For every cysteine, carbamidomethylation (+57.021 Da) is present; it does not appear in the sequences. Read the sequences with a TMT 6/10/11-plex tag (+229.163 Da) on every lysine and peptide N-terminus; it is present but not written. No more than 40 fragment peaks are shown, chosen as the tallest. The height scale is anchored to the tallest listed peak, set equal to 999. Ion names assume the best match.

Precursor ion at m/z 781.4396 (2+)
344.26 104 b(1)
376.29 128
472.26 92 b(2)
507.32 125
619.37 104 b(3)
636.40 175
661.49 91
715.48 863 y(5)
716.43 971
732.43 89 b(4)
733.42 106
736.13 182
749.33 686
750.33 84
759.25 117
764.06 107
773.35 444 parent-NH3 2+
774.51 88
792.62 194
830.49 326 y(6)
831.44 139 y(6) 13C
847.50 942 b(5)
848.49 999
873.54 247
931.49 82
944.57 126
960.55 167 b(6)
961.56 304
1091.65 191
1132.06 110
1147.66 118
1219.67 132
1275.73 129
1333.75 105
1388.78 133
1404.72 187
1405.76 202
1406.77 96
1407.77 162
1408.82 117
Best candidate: NQFLDIWQLR (0.99)
Modified residues: only the fixed ones | Chemical formula: C70[13C]4H113N18[15N]O18 | Theoretical neutral mass: 1560.8616 Da | Matched intensity: 34% | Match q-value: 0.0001 | Protein match: E3 ubiquitin-protein ligase RNF213 (RNF213, Q63HN8) | Order not fixed by the main ion series: W7-R10

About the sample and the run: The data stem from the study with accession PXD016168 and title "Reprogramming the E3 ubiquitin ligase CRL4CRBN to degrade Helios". The sample analysed here came from Homo sapiens. The protein sample was treated with trypsin for digestion. Setup: Orbitrap Fusion Lumos, CID. Low-resolution MS/MS; allow 0.5 m/z on fragment masses.